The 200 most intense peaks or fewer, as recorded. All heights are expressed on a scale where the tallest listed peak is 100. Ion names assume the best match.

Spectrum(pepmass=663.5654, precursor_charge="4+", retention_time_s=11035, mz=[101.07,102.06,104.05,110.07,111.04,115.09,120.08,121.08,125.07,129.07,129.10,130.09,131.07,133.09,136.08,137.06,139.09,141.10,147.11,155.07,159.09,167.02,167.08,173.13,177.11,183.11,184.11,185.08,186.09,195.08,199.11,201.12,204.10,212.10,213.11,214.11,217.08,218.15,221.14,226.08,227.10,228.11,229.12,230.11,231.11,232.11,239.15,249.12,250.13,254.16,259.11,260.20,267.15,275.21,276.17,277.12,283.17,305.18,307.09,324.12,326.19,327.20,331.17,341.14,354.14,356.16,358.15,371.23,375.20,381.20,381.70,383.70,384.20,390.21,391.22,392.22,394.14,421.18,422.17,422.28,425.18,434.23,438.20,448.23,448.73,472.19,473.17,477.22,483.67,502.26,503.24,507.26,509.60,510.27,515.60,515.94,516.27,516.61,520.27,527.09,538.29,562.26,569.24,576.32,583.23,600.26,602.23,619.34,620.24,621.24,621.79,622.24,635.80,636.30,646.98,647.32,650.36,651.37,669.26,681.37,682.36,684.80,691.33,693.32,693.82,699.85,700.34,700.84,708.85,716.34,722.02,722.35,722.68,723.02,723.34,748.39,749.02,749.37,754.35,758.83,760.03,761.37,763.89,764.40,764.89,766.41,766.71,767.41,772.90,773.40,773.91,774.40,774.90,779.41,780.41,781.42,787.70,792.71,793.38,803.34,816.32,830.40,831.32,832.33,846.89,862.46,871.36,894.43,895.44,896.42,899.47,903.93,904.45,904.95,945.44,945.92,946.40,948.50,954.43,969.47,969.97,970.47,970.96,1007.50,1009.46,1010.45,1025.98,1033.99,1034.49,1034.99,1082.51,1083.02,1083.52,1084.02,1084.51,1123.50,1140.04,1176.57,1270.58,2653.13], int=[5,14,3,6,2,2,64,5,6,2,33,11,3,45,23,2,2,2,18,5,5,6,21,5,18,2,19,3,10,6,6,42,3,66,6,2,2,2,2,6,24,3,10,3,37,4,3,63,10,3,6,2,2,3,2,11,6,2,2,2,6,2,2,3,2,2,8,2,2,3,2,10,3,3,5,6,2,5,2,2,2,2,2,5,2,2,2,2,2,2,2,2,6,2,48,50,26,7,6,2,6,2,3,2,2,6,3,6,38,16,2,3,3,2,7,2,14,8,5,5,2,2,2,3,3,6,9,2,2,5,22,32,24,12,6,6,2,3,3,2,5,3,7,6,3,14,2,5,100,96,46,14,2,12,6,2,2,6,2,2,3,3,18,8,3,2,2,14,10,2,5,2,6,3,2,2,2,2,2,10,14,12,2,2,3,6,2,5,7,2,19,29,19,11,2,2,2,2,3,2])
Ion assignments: 147.11 = y1 +K, 275.21 = y2 +K, 422.28 = y3 +F, 650.36 = y6 +GGN, 779.41 = y7 +E, 390.21 = y7(2+), 894.43 = y8 +D, 1007.50 = y9 +L, 772.90 = y13(2+), 515.60 = y13(3+), 969.47 = y16(2+) +MFD, 1033.99 = y17(2+) +E, 1082.51 = y18(2+) +P, 722.02 = y18(3+), 760.03 = y19(3+) +N, 277.12 = b2 +EF, 129.10 = y1-18, 130.09 = y1-17, 576.32 = y5-17, 381.20 = y7-18(2+), 763.89 = y13-18(2+), 259.11 = b2-18, 356.16 = b3-18, 102.06 = a1, 249.12 = a2, 341.14 = int. NPE, 358.15 = int. PEM, 391.22 = int. PRH, 438.20 = int. PNPE, 472.19 = int. NPEM, 538.29 = int. PRHF, 569.24 = int. PNPEM, 620.24 = int. PEMFD, 651.37 = int. PRHFL, 104.05 = immonium M, 110.07 = immonium H, 120.08 = immonium F, 121.08 = immonium F 13C, 250.13 = a2 13C, 381.70 = y7-18(2+) 13C, 515.94 = y13(3+) 13C, 516.27 = y13(3+) 13C2, 516.61 = y13(3+) 13C3, 621.24 = int. PEMFD 13C, 722.35 = y18(3+) 13C, 722.68 = y18(3+) 13C2, 723.02 = y18(3+) 13C3, 764.40 = y13-18(2+) 13C, 773.40 = y13(2+) 13C, 773.91 = y13(2+) 13C2, 774.40 = y13(2+) 13C3, 780.41 = y7 13C, 895.44 = y8 13C, 969.97 = y16(2+) 13C, 970.47 = y16(2+) 13C2, 1034.49 = y17(2+) 13C, 1034.99 = y17(2+) 13C2, 1083.02 = y18(2+) 13C, 1083.52 = y18(2+) 13C2, 1084.02 = y18(2+) 13C3
Candidates:
* EFPNPEMFDPRHFLDEGGNFKK (0.99)
Modified residues: none
Calculated monoisotopic mass: 2650.2275 Da
Cleavages seen: 13 of 21
From protein: Cytochrome P450 2C19 (CYP2C19, P33261)
Protein positions: 400-421
Species: Homo sapiens
Stretches of unproven order: E1-F2, M7-D9, P10-F13, G17-N19

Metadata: Derived from Homo sapiens. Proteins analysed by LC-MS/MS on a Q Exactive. Experimental condition: method: Q Exactive, LC-MS/MS. Digested with trypsin. Fragmentation method: HCD.